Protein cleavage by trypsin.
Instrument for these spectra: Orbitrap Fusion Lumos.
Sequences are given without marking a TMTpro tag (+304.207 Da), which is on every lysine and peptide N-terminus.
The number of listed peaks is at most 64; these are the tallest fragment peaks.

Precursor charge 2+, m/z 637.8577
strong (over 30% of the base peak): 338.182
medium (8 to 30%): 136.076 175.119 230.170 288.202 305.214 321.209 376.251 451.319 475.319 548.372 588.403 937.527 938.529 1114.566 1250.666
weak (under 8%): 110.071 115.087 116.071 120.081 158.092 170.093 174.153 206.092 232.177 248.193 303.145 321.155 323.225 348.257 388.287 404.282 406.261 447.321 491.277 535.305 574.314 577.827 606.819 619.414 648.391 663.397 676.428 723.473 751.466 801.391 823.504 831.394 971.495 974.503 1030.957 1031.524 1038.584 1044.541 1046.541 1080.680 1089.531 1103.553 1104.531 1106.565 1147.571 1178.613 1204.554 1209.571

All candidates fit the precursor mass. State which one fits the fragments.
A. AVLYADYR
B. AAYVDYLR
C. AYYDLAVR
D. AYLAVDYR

Best fit: A
Per candidate, the matched b and y ions number 7 for A, 3 for B, 2 for C and 4 for D.

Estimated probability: 0.98
Peak identities: [(338.18, "y2+"), (175.12, "y1+"), (376.25, "b1+"), (136.08, "immonium Y"), (475.32, "b2+"), (305.21, "intact tag"), (588.40, "b3+"), (937.53, "b6+"), (321.16, "y2-NH3+"), (158.09, "y1-NH3+"), (751.47, "b4+"), (348.26, "a1+"), (447.32, "a2+"), (723.47, "a4+")]